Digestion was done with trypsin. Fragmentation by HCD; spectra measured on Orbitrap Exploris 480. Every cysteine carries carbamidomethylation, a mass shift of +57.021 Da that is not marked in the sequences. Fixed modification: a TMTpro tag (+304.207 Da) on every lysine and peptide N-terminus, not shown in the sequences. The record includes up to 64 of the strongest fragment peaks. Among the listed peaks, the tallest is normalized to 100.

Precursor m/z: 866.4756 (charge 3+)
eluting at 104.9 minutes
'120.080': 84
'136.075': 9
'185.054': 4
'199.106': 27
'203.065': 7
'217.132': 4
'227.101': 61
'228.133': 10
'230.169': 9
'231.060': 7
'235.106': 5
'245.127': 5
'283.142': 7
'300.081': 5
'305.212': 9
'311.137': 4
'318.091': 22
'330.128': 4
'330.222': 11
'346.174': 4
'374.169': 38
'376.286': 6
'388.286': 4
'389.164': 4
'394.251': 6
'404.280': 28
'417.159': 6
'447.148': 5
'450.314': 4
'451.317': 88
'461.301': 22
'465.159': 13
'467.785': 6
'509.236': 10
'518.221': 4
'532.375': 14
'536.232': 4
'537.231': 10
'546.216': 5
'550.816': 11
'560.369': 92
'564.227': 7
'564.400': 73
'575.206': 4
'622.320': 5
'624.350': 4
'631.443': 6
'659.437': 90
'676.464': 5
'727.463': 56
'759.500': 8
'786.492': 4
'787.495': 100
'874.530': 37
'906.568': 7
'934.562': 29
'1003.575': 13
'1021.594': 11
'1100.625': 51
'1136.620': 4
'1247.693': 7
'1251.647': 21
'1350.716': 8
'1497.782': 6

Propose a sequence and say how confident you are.
VGVVQFSN[+0.9840]DVFPEFYLK
Est. probability: 99%

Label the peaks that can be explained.
451.317 [y(1)]; 564.400 [y(2)]; 727.463 [y(3)]; 874.530 [y(4)]; 1003.575 [y(5)]; 1100.625 [y(6)]; 550.816 [y(6)^2]; 1247.693 [y(7)]; 624.350 [y(7)^2]; 404.280 [b(1)]; 461.301 [b(2)]; 560.369 [b(3)]; 659.437 [b(4)]; 787.495 [b(5)]; 934.562 [b(6)]; 1021.594 [b(7)]; 1136.620 [b(8)]; 1251.647 [b(9)]; 1350.716 [b(10)]; 1497.782 [b(11)]; 376.286 [a(1)]; 532.375 [a(3)]; 631.443 [a(4)]; 759.500 [a(5)]; 906.568 [a(6)]; 185.054 [internal-SN[+0.9840]-H2O]; 199.106 [internal-PE-CO]; 203.065 [internal-SN[+0.9840]]; 217.132 [internal-FP-CO]; 227.101 [internal-PE]; 228.133 [internal-VQ]; 231.060 [internal-N[+0.9840]D]; 235.106 [internal-FS]; 245.127 [internal-FP]; 283.142 [internal-FY-CO]; 300.081 [internal-SN[+0.9840]D-H2O]; 311.137 [internal-FY]; 318.091 [internal-SN[+0.9840]D]; 330.128 [internal-N[+0.9840]DV]; 374.169 [internal-FPE]; 417.159 [internal-SN[+0.9840]DV]; 465.159 [internal-FSN[+0.9840]D]; 537.231 [internal-PEFY]; 120.080 [immonium F]; 136.075 [immonium Y]; 305.212 [cleaved tag]

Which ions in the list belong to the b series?
b1, b2, b3, b4, b5, b6, b7, b8, b9, b10 and b11.

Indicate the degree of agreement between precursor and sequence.
The calculated value is m/z 866.4764, and the resulting error is -0.9 ppm.

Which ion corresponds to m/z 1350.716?
Identity of m/z 1350.716: b(10) - the first 10 residues (VGVVQFSNDV), charge 1+.

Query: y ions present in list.
y1, y2, y3, y4, y5, y6 and y7.